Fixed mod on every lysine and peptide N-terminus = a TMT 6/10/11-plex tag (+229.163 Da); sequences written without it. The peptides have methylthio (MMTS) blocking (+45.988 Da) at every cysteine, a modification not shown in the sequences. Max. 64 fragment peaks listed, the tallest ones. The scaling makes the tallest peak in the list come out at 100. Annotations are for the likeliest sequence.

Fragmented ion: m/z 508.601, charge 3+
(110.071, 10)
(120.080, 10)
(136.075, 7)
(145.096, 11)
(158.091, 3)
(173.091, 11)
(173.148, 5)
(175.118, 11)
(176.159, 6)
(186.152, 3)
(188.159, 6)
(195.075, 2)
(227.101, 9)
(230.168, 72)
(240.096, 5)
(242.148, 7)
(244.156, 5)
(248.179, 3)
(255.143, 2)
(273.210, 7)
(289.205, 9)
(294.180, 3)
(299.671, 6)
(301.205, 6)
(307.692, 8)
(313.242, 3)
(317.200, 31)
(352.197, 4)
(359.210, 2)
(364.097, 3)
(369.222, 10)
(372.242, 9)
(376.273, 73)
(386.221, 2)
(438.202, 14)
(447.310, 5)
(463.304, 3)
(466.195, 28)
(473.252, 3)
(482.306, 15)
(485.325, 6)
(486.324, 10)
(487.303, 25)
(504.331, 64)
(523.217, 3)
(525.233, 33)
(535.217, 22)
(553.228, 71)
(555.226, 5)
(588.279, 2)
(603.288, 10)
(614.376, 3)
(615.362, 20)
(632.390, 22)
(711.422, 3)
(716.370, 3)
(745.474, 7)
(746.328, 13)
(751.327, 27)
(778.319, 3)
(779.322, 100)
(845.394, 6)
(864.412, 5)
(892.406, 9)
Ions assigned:
y1: 376.27
y2: 504.33
y3: 632.39
y4: 745.47
b1: 317.20
b2: 466.20
b3: 553.23
b5: 779.32
b6: 892.41
y2-H2O: 486.32
y2-NH3: 487.30
y2-NH3++: 244.16
y3-H2O: 614.38
y3-NH3: 615.36
b3-H2O: 535.22
a1: 289.21
a2: 438.20
a3: 525.23
a5: 751.33
a6: 864.41
PE internal: 227.10
LQ internal: 242.15
cleaved tag: 230.17
Suggested sequence: SCSPELQQK
ID confidence: 99%
PTMs: only the fixed ones | Theoretical neutral mass: 1522.7889 Da | Intensity explained: 74% | Backbone bonds with an ion: 7 of 8

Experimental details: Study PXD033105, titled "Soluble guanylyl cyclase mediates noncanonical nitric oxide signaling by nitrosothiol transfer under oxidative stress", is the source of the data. Species listed for the study: Mus musculus and Rattus norvegicus. Protease used: trypsin. Acquisition was done on Q Exactive HF.